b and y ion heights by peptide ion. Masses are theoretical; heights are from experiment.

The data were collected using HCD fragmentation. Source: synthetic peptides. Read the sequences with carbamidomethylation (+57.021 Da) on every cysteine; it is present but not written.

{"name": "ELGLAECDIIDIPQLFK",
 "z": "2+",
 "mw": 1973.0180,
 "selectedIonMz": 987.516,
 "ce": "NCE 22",
 "mzs": [147.113,294.181,300.155,407.265,413.239,484.277,535.324,613.319,632.377,681.360,745.461,745.882,773.350,781.400,837.942,860.488,866.453,888.377,922.995,973.572,1001.461,1086.656,1114.545,1201.683,1229.572,1342.656,1361.713,1490.756,1561.793,1567.767,1680.851,1731.899,1827.920],
 "intensities": [4,9,6,5,7,10,2,7,100,1,12,1,4,2,3,28,11,5,2,24,12,6,9,9,12,30,16,16,14,1,2,6,1],
 "ion": ["y1","y2","b3","y3","b4","b5","y4","b6","y5","y11²⁺","y6","y12²⁺","b7","y13²⁺","y14²⁺","y7","y15²⁺","b8","y16²⁺","y8","b9","y9","b10","y10","b11","b12","y11","y12","y13","b14","b15","y15","b16"]}

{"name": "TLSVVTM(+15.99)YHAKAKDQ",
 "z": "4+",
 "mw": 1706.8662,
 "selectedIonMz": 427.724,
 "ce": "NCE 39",
 "mzs": [147.076,215.139,262.103,302.171,390.198,399.217,461.235,480.749,554.266,589.330,604.790,660.367,797.426,960.490],
 "intensities": [100,56,29,20,26,33,23,15,13,30,13,41,24,11],
 "ion": ["y1","b2","y2","b3","y3","y7²⁺","y4","y8²⁺","y9²⁺","y5","y10²⁺","y6","y7","y8"]}

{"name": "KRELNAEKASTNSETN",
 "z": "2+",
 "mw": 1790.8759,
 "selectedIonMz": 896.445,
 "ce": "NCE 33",
 "mzs": [133.061,234.108,285.203,527.330,614.836,641.373,665.274,671.857,712.410,715.373,779.895,830.418,832.398,841.453,951.438,969.548,1040.585,1127.617,1228.664,1342.707],
 "intensities": [11,39,9,13,18,14,11,39,20,35,98,100,16,59,21,96,69,22,16,16],
 "ion": ["y1","y2","b2","b4","b11²⁺","b5","y6","b12²⁺","b6","b13²⁺","b14²⁺","b15²⁺","y15²⁺","b7","y9","b8","b9","b10","b11","b12"]}

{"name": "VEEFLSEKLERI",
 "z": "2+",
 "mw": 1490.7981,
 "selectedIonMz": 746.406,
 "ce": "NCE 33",
 "mzs": [229.118,288.203,358.161,417.246,494.295,505.229,530.330,567.830,632.351,658.425,696.872,874.499,987.583,1134.652,1263.694,1392.737],
 "intensities": [44,10,44,10,8,9,16,17,18,18,18,100,57,36,31,10],
 "ion": ["b2","y2","b3","y3","y8²⁺","b4","y4","y9²⁺","y10²⁺","y5","y11²⁺","y7","y8","y9","y10","y11"]}